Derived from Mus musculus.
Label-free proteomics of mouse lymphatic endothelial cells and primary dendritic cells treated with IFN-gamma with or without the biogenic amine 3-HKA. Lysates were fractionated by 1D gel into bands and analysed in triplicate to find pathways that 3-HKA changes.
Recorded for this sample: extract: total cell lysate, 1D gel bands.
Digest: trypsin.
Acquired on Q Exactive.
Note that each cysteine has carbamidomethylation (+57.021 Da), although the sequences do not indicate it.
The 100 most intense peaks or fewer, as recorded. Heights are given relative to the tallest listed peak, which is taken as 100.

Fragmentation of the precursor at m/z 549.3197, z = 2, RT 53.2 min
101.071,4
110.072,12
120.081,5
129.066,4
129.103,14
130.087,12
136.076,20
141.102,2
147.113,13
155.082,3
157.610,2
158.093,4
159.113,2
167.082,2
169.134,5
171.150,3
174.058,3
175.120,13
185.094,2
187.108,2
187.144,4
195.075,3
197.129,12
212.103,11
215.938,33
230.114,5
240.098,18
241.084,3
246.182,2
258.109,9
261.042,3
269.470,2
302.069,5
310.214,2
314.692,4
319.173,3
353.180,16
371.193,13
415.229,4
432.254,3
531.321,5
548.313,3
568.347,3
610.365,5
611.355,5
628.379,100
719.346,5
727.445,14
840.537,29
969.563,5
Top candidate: QELVPVLGSR (confidence 0.99)
Calculated monoisotopic mass: 1096.6241 Da; Error: +0.7 ppm; Matched intensity: 61%; Cleavages seen: 8 of 9; Source protein: MARVEL domain-containing protein 1 (Marveld1, Q7TQJ1); Residues: 84-93; Protein's organism: Mus musculus; Observed mass: 1096.625 Da; Stretches of unproven order: G8-S9
Peak labels: [(175.120, "y1"), (319.173, "y3"), (432.254, "y4"), (531.321, "y5"), (628.379, "y6"), (314.692, "y6++"), (727.445, "y7"), (840.537, "y8"), (969.563, "y9"), (258.109, "b2"), (371.193, "b3"), (158.093, "y1-NH3"), (415.229, "y4-NH3"), (610.365, "y6-H2O"), (611.355, "y6-NH3"), (240.098, "b2-H2O"), (241.084, "b2-NH3"), (353.180, "b3-H2O"), (101.071, "a1"), (230.114, "a2"), (169.134, "internal VP-CO"), (197.129, "internal VP"), (310.214, "internal LVP")]